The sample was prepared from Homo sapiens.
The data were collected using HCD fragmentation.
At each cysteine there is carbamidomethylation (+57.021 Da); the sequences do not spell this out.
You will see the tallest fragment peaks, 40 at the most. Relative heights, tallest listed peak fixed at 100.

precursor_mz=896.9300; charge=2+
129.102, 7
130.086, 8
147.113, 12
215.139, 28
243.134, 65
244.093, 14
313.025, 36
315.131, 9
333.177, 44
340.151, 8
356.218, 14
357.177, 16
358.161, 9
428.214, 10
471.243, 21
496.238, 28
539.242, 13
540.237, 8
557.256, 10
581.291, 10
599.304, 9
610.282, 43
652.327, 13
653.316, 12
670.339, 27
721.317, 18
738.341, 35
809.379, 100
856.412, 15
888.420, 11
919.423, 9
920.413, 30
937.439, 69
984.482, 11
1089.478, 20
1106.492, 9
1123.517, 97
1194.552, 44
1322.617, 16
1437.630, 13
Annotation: 147.113 y1 +K; 333.177 y3 +GE; 496.238 y4 +Y; 610.282 y5 +N; 738.341 y6 +Q; 809.379 y7 +A; 937.439 y8 +Q; 1123.517 y9 +W; 1194.552 y10 +A; 1322.617 y11 +Q; 1437.630 y12 +D; 243.134 b2 +LE; 356.218 b3 +L; 471.243 b4 +D; 599.304 b5 +Q; 670.339 b6 +A; 856.412 b7 +W; 984.482 b8 +Q; 129.102 y1-H2O; 130.086 y1-NH3; 721.317 y6-NH3; 919.423 y8-H2O; 920.413 y8-NH3; 1106.492 y9-NH3; 581.291 b5-H2O; 652.327 b6-H2O; 653.316 b6-NH3; 215.139 a2; 888.420 precursor-NH3^2; 244.093 int(DQ); 315.131 int(DQA); 340.151 int(ELD-H2O); 357.177 int(LDQ); 358.161 int(ELD); 428.214 int(LDQA)
Call: LELDQAWQAQNYGEK (99%)
PTMs: none
Elemental formula: C79H117N21O27
Precursor error: +1.5 ppm
Explained intensity: 91%
Backbone bonds with an ion: 12 of 14
Protein match: Outer dynein arm-docking complex subunit 4 (ODAD4, Q96NG3)
Residues: 408-422
Protein's organism: Homo sapiens
Order taken from the database: L1-E2, G13-E14